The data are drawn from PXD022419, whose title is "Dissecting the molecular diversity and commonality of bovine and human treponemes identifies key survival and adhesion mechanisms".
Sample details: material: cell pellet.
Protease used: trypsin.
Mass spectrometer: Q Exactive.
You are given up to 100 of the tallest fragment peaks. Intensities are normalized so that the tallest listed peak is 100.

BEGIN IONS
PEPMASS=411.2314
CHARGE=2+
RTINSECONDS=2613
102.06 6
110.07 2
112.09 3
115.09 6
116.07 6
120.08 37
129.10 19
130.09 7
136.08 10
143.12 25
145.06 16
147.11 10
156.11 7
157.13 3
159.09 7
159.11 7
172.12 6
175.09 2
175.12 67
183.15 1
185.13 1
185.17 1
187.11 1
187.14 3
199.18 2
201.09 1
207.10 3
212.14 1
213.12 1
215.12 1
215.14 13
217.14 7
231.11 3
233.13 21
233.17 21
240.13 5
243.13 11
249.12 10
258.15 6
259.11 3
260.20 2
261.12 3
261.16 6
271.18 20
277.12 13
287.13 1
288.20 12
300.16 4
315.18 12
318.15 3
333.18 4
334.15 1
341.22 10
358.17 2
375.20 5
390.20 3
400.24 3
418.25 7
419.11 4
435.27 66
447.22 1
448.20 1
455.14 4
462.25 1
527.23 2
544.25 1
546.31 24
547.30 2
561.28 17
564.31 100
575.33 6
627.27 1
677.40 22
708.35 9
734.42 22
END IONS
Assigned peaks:
175.12 y1
288.20 y2
435.27 y3
564.31 y4
677.40 y5
734.42 y6
145.06 b2
258.15 b3
271.18 y2-NH3
418.25 y3-NH3
546.31 y4-H2O
240.13 b3-H2O
215.14 LE-CO internal
233.17 FI-CO internal
243.13 LE internal
249.12 EF-CO internal
259.11 EF-H2O internal
261.16 FI internal
277.12 EF internal
300.16 GLE internal
390.20 LEF internal
447.22 GLEF internal
102.06 Imm-E
112.09 Imm-R-NH3
120.08 Imm-F
Best candidate: SGLEFIR
Estimated confidence: very high
Theoretical neutral mass: 820.4443 Da
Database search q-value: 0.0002
Neutral mass: 820.448 Da